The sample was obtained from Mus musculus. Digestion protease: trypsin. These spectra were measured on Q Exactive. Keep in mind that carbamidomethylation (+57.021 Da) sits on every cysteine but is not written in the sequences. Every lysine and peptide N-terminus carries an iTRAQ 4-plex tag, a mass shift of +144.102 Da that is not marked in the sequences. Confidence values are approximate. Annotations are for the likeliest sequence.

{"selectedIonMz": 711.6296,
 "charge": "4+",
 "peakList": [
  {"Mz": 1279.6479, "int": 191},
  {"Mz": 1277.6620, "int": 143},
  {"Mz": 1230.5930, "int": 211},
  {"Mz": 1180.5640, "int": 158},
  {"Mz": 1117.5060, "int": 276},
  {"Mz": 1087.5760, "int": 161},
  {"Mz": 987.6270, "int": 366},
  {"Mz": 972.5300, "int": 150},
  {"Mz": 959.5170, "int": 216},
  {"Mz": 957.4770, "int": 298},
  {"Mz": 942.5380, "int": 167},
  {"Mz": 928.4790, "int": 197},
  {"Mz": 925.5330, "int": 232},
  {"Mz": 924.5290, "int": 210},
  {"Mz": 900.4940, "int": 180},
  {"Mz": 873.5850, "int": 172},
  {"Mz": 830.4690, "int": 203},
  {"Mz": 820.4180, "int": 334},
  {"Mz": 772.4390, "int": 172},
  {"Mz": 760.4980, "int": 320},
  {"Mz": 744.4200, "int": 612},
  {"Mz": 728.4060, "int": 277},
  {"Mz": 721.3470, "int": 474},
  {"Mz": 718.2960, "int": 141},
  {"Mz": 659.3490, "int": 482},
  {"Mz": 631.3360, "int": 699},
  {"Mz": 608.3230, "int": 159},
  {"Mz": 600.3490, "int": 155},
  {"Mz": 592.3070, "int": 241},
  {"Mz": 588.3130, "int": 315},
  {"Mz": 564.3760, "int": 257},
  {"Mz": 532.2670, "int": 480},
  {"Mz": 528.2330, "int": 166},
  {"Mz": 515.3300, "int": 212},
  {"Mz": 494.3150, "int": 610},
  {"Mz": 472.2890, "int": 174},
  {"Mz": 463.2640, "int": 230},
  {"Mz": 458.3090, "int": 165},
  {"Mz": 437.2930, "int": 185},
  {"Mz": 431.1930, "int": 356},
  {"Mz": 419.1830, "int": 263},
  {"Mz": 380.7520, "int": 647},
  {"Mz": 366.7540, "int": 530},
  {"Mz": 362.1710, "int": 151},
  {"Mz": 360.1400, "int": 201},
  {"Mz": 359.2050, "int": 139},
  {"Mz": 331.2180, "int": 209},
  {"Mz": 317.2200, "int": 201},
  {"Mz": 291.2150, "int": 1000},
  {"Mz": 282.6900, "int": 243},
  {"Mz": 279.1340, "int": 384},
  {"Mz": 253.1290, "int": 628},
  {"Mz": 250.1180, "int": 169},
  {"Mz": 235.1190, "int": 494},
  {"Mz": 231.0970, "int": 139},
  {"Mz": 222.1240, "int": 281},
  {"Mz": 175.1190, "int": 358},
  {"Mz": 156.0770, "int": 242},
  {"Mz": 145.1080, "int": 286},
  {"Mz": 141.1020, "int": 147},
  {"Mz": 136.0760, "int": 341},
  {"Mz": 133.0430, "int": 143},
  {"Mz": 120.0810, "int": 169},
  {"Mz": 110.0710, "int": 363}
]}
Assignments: y1 at 291.2150, b4²⁺ at 380.7520, b6²⁺ at 494.3150, y5 at 721.3470, b6 at 987.6270, imm H at 110.0710, y6 at 820.4180, b4 at 760.4980, y7 at 957.4770, cleaved tag at 145.1080, y8 at 1117.5060, b2 at 564.3760, b2²⁺ at 282.6900, y4 at 592.3070, y3 at 463.2640, y9 at 1230.5930, b3²⁺ at 331.2180, TEE internal at 360.1400, b5²⁺ at 437.2930, b5 at 873.5850, imm F at 120.0810, PATEE internal at 528.2330, imm C(cam) at 133.0430
Top hit: KFPVLNPATEEVICHVEEGDK
Certainty: 99%
Alternatives: none found
Mods: only the fixed ones
Calculated monoisotopic mass: 2842.4901 Da
Mass error: -0.3 ppm
Cleavages seen: 13 of 20
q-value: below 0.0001
Order not fixed by the main ion series: K1-F2, P7-V12, G19-D20